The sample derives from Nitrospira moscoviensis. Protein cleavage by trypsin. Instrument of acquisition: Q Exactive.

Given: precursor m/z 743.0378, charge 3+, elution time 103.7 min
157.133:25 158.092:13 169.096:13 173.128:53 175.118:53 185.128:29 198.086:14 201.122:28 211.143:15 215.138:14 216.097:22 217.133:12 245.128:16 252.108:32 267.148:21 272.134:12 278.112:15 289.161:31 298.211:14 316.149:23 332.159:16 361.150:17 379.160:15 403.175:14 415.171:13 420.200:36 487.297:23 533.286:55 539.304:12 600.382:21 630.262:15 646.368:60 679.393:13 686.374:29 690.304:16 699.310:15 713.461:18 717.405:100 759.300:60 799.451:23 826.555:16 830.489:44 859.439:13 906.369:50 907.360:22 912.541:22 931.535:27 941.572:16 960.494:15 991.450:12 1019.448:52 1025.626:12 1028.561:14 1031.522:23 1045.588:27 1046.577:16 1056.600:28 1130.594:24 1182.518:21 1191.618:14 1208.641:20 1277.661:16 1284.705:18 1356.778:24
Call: HNYSQEFLYNTLAILMGGR
Chance of being right: 99%
Molecular formula: C100H151N27O29S | Monoisotopic mass: 2226.0892 Da | Intensity explained: 62% | Species: Nitrospira moscoviensis | Precursor neutral mass: 2226.092 Da | Residues whose order the peaks leave open: H1-N2, S4-Q5
Fragment assignments: 175.12 = y1; 289.16 = y3; 420.20 = y4; 533.29 = y5; 267.15 = y5++; 646.37 = y6; 717.41 = y7; 830.49 = y8; 931.54 = y9; 1045.59 = y10; 1208.64 = y11; 252.11 = b2; 415.17 = b3; 630.26 = b5; 759.30 = b6; 906.37 = b7; 1019.45 = b8; 1182.52 = b9; 699.31 = b11++; 158.09 = y1-NH3; 272.13 = y3-NH3; 403.18 = y4-NH3; 1028.56 = y10-NH3; 1191.62 = y11-NH3; 690.30 = b11-H2O++; 157.13 = int. LA-CO; 185.13 = int. LA; 198.09 = int. SQ-H2O; 215.14 = int. TL; 216.10 = int. SQ; 278.11 = int. NY; 298.21 = int. LAI; 361.15 = int. YSQ-H2O; 379.16 = int. YSQ
Looks chimeric with: SIDLDDLLLALQR (2+), giving 201.12 = b2; 316.15 = b3; 487.30 = y4; 600.38 = y5; 713.46 = y6; 941.57 = y8; 1056.60 = y9; 1284.71 = y11